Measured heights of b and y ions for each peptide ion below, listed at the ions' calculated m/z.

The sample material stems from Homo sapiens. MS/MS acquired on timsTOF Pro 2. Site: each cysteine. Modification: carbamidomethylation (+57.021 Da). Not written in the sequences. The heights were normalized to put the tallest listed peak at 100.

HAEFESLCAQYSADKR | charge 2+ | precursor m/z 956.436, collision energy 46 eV
485.21 ... 50 (b4)
489.28 ... 22 (y4)
576.31 ... 27 (y5)
614.26 ... 65 (b5)
701.29 ... 91 (b6)
739.37 ... 80 (y6)
814.37 ... 51 (b7)
974.40 ... 77 (b8)
1045.44 ... 100 (b9)
1298.62 ... 62 (y11)
1336.56 ... 35 (b11)
1609.66 ... 74 (b14)

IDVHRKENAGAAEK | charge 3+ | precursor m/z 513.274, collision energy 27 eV
418.23 ... 65 (y4)
475.25 ... 54 (y5)
537.29 ... 100 (y10²⁺)
605.82 ... 65 (y11²⁺)
631.83 ... 99 (b12²⁺)
696.35 ... 77 (b13²⁺)
712.87 ... 76 (y13²⁺)
1191.62 ... 19 (b11)

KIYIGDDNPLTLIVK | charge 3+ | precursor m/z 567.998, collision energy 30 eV
359.27 ... 69 (y3)
392.27 ... 87 (y7²⁺)
405.25 ... 64 (b3)
573.40 ... 33 (y5)
686.48 ... 100 (y6)
690.38 ... 63 (b6)
783.53 ... 55 (y7)
805.41 ... 50 (b7)
897.58 ... 30 (y8)
919.45 ... 62 (b8)

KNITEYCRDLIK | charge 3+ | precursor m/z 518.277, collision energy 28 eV
243.15 ... 54 (b2)
260.20 ... 61 (y2)
373.28 ... 46 (y3)
457.28 ... 24 (b4)
586.32 ... 24 (b5)
590.77 ... 53 (b9²⁺)
599.30 ... 48 (y9²⁺)
647.32 ... 61 (b10²⁺)
655.84 ... 33 (y10²⁺)
703.86 ... 52 (b11²⁺)
712.86 ... 100 (y11²⁺)
749.38 ... 32 (b6)
804.44 ... 29 (y6)
967.50 ... 6 (y7)
1096.55 ... 31 (y8)
1180.54 ... 12 (b9)
1197.59 ... 50 (y9)
1293.63 ... 11 (b10)

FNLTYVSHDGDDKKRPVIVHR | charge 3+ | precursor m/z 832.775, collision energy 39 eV
262.12 ... 52 (b2)
476.25 ... 40 (b4)
624.39 ... 71 (y10²⁺)
625.28 ... 64 (b11²⁺)
639.31 ... 82 (b5)
767.93 ... 100 (y13²⁺)
825.41 ... 80 (b7)
879.97 ... 33 (y15²⁺)
888.94 ... 100 (b15²⁺)
929.51 ... 37 (y16²⁺)
962.47 ... 21 (b8)
1011.04 ... 62 (y17²⁺)
1118.10 ... 34 (y19²⁺)
1249.55 ... 56 (b11)
1362.80 ... 7 (y11)
1364.58 ... 48 (b12)

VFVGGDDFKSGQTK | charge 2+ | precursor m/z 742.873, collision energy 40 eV
247.14 ... 79 (b2)
248.16 ... 56 (y2)
346.21 ... 11 (b3)
403.23 ... 97 (b4)
433.24 ... 75 (y4)
520.27 ... 73 (y5)
575.28 ... 17 (b6)
648.37 ... 61 (y6)
690.31 ... 67 (b7)
795.44 ... 61 (y7)
837.38 ... 45 (b8)
910.46 ... 43 (y8)
965.47 ... 33 (b9)
1025.49 ... 57 (y9)
1052.50 ... 62 (b10)
1082.51 ... 50 (y10)
1139.53 ... 100 (y11)
1238.60 ... 61 (y12)

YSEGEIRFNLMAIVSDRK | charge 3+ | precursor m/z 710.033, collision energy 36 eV
251.10 ... 43 (b2)
303.21 ... 31 (y2)
460.26 ... 45 (y8²⁺)
505.27 ... 100 (y4)
604.34 ... 54 (y5)
605.30 ... 53 (b10²⁺)
679.29 ... 27 (b6)
717.43 ... 95 (y6)
725.40 ... 43 (y12²⁺)
781.95 ... 43 (y13²⁺)
788.46 ... 60 (y7)
846.47 ... 46 (y14²⁺)
874.98 ... 56 (y15²⁺)
919.50 ... 24 (y8)
939.50 ... 63 (y16²⁺)
983.01 ... 55 (y17²⁺)
991.49 ... 61 (b17²⁺)
1096.51 ... 55 (b9)
1146.63 ... 67 (y10)
1209.59 ... 23 (b10)
1340.63 ... 13 (b11)
1411.67 ... 17 (b12)
1524.75 ... 21 (b13)

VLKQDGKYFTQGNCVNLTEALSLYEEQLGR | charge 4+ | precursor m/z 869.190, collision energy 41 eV
232.14 ... 49 (y2)
345.22 ... 74 (y3)
447.72 ... 52 (y7²⁺)
473.28 ... 52 (y4)
584.34 ... 79 (b5)
602.33 ... 83 (y5)
604.32 ... 48 (y10²⁺)
641.36 ... 42 (b6)
654.85 ... 38 (b11²⁺)
731.37 ... 100 (y6)
740.38 ... 20 (b13²⁺)
769.46 ... 52 (b7)
811.43 ... 76 (y14²⁺)
820.40 ... 69 (b14²⁺)
869.93 ... 14 (b15²⁺)
894.43 ... 78 (y7)
926.95 ... 83 (b16²⁺)
1007.52 ... 18 (y8)
1079.59 ... 74 (b9)
1094.55 ... 57 (y9)
1098.54 ... 41 (b19²⁺)
1134.06 ... 64 (b20²⁺)
1180.64 ... 55 (b10)
1190.60 ... 66 (b21²⁺)
1207.63 ... 41 (y10)
1234.12 ... 50 (b22²⁺)
1278.67 ... 42 (y11)
1290.66 ... 31 (b23²⁺)
1308.69 ... 30 (b11)
1372.19 ... 16 (b24²⁺)
1407.71 ... 36 (y12)
1436.71 ... 48 (b25²⁺)
1508.76 ... 20 (y13)
1565.26 ... 50 (b27²⁺)